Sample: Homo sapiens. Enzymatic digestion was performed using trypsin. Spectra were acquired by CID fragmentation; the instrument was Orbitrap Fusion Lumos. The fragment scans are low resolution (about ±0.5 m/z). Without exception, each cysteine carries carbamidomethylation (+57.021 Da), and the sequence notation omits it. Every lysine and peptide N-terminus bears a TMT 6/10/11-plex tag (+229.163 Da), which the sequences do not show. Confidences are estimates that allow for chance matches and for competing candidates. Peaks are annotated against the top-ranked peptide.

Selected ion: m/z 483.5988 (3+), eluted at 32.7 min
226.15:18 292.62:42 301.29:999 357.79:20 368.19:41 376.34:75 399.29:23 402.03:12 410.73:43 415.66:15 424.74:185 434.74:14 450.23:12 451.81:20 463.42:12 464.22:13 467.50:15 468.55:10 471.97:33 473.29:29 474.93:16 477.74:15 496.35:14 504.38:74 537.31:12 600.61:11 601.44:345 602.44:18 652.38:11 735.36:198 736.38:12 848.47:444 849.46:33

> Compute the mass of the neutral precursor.
1447.775 Da, i.e. (m/z − 1.00728) × 3.

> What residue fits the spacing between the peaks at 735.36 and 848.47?
A difference of 113.11 is observed; it matches leucine or isoleucine (L/I), residue mass 113.08.

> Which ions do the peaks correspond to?
y1 +K (376.34); y2 +Q (504.38); y3 +P (601.44); y3++ (301.29); y4++ +L (357.79); b4 (735.36); b4++ (368.19); b5 +L (848.47); b5++ (424.74); b6++ +P (473.29); y3 isotope (602.44); b4 isotope (736.38); b5 isotope (849.46)

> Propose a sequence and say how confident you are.
* M[+15.9949]ENDLPQK (99%)

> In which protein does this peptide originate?
Lymphocyte function-associated antigen 3 (CD58, P19256), residues 177 to 184.